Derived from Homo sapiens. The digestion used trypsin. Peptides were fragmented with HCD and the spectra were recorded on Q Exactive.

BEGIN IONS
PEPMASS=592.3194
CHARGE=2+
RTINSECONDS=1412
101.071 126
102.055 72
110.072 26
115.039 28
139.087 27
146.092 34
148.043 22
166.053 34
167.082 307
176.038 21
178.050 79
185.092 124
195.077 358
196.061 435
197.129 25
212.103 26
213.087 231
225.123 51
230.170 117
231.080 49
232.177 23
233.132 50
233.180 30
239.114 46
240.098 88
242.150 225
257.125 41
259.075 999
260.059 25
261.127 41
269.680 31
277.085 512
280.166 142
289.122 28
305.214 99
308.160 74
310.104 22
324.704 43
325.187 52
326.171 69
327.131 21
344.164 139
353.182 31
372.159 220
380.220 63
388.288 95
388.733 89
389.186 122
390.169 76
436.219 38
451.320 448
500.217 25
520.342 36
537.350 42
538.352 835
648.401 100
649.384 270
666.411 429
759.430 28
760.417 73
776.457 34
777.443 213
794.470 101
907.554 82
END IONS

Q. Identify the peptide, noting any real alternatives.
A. EM(ox)LQQSK(tmtpro), probability 0.99

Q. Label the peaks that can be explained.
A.
259.075: b2-18
538.352: y2
277.085: b2
451.320: y1
666.411: y3
649.384: y3-17
213.087: b2-64
242.150: internal LQ
372.159: b3-18
777.443: y4-17
101.071: immonium Q
389.186: internal M(ox)LQ
794.470: y4
648.401: y3-18
305.214: cleaved tag
388.733: y4-18(2+)
907.554: y5
390.169: b3
102.055: a1
326.171: b3-64
233.132: internal M(ox)L-28
261.127: internal M(ox)L
257.125: internal QQ
520.342: y2-18
776.457: y4-18
500.217: b4-18

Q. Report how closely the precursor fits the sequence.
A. The theoretical value, m/z 592.3192, yields a relative error of +0.3 ppm.